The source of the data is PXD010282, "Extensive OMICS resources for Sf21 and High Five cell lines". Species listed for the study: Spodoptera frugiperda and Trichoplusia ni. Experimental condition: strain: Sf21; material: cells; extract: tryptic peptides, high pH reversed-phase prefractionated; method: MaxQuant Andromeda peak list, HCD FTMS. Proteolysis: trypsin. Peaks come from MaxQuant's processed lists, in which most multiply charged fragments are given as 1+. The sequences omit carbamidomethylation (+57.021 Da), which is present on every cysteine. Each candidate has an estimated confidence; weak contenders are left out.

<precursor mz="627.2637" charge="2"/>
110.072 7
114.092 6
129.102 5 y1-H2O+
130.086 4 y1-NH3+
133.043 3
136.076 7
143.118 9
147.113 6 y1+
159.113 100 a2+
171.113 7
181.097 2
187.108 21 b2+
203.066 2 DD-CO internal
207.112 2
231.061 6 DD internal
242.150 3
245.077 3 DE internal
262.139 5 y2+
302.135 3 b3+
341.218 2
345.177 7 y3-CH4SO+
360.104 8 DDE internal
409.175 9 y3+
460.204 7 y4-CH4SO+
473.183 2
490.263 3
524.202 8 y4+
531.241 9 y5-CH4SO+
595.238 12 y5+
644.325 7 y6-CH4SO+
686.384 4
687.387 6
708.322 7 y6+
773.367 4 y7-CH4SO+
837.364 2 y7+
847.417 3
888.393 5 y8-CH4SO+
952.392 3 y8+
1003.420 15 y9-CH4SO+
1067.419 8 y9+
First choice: SVDDELADM(ox)DK
Certainty: 99%
Calculated monoisotopic mass: 1252.5129 Da; Precursor error: -0.1 ppm; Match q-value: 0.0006; Precursor neutral mass: 1252.513 Da; Stretches of unproven order: S1-V2